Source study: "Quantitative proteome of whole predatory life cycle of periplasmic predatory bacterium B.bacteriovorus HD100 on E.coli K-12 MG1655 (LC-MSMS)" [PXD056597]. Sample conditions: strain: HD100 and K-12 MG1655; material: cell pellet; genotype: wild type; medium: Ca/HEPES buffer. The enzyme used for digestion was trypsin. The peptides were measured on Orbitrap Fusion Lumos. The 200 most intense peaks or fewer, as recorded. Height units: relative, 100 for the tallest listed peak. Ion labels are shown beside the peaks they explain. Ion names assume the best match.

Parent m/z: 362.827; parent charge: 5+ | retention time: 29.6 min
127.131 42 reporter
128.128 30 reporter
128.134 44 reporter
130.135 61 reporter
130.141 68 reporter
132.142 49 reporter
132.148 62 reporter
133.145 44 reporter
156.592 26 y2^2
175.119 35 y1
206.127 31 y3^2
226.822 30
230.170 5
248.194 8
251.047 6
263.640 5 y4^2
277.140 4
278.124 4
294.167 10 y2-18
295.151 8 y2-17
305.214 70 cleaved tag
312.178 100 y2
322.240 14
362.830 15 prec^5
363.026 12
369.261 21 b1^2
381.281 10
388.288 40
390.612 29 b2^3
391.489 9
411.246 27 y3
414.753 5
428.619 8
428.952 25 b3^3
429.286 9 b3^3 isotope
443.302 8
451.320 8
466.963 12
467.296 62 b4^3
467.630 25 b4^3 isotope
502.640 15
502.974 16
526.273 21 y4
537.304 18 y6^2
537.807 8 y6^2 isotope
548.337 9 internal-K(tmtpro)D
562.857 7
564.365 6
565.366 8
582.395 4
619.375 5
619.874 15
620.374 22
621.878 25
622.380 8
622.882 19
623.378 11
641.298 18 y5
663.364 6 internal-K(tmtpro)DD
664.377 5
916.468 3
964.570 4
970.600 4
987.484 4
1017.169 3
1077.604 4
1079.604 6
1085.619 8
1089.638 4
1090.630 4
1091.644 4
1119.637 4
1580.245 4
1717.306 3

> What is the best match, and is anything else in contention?
(tmtpro)-K(tmtpro)K(tmtpro)DDVHR
P(correct): 0.99
Other possibilities: nothing close

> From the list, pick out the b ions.
b1, b2, b3 and b4.

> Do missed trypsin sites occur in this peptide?
2 skipped, after K1 and K2.

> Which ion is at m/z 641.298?
That's y5 at m/z 641.298, in other words the last 5 residues (DDVHR), charge 1+.

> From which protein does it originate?
Small ribosomal subunit protein uS7 (rpsG, Q6MJ12), residues 138 to 144.